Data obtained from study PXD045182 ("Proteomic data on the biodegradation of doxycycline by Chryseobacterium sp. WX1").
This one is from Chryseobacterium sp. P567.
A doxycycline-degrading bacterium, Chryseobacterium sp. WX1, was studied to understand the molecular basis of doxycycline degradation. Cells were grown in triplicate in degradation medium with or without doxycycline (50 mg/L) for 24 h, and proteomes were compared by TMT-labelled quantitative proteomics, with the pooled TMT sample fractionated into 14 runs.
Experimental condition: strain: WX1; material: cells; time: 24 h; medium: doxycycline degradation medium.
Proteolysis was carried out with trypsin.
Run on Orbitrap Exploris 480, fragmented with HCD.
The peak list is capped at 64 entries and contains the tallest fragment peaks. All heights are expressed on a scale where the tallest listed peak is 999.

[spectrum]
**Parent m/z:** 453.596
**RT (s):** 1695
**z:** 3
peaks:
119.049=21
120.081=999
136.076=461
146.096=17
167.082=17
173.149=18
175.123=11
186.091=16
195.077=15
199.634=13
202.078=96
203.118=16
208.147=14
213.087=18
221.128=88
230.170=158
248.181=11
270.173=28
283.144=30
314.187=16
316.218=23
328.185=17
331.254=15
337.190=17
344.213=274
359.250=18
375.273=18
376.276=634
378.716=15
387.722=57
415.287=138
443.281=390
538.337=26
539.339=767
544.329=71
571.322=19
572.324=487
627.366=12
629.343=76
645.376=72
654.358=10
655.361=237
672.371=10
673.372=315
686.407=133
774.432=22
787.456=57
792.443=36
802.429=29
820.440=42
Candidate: (tmt)-NVETFYK(tmt), 99%
Modified residues: a TMT 6/10/11-plex tag on the N-terminus and a TMT 6/10/11-plex tag on K7 | Monoisotopic mass: 1357.7647 Da | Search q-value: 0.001 | Measured neutral mass: 1357.766 Da | Order not fixed by the main ion series: none
Peak annotations:
376.276	y1 +K(tmt)
539.339	y2 +Y
270.173	y2(2+)
686.407	y3 +F
787.456	y4 +T
344.213	b1 +(tmt)-N
443.281	b2 +V
572.324	b3 +E
673.372	b4 +T
820.440	b5 +F
359.250	y1-NH3
655.361	b4-H2O
802.429	b5-H2O
316.218	a1
415.287	a2
544.329	a3
645.376	a4
792.443	a5
120.081	immonium F
136.076	immonium Y
230.170	whole tag